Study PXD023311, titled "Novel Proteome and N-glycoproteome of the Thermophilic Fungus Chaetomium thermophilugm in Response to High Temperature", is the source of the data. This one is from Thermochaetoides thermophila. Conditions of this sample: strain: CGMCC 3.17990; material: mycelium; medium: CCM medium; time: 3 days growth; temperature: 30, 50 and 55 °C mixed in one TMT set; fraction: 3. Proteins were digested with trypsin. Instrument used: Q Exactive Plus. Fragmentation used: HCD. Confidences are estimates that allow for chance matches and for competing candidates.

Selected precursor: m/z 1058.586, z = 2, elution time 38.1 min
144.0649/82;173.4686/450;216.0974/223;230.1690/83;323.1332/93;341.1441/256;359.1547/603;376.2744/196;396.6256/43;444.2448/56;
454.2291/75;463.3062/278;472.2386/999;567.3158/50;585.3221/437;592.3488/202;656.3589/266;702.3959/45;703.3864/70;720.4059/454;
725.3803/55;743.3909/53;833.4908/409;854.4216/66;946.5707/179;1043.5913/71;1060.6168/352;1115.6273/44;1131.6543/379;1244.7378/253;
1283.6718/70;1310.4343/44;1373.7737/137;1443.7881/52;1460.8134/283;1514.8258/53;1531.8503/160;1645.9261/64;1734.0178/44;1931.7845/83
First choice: [+42.0106]-TSQLLASELANLIQESK[+229.1629] (99%)
Mods: acetylation on the N-terminus and a TMT 6/10/11-plex tag on K17 | Molecular formula: C89[13C]4H159N22[15N]O32 | Intensity explained: 89% | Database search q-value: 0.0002 | From protein: Endosomal peripheral membrane protein (CTHT_0041720, G0SAB9) | Location: 2-18 | Organism: Chaetomium thermophilum
Fragment annotation: 144.0649 [b1+], 216.0974 [int SQ], 230.1690 [intact tag], 341.1441 [b3-H2O+], 359.1547 [b3+], 376.2744 [y1+], 444.2448 [a4+], 454.2291 [b4-H2O+], 463.3062 [y2+], 472.2386 [b4+], 567.3158 [b5-H2O+], 585.3221 [b5+], 592.3488 [y3+], 656.3589 [b6+], 702.3959 [y4-H2O+], 703.3864 [y4-NH3+], 720.4059 [y4+], 725.3803 [b7-H2O+], 743.3909 [b7+], 833.4908 [y5+], 854.4216 [b8-H2O+], 946.5707 [y6+], 1043.5913 [y7-NH3+], 1060.6168 [y7+], 1131.6543 [y8+], 1244.7378 [y9+], 1283.6718 [b12+], 1373.7737 [y10+], 1443.7881 [y11-NH3+], 1460.8134 [y11+], 1514.8258 [y12-NH3+], 1531.8503 [y12+]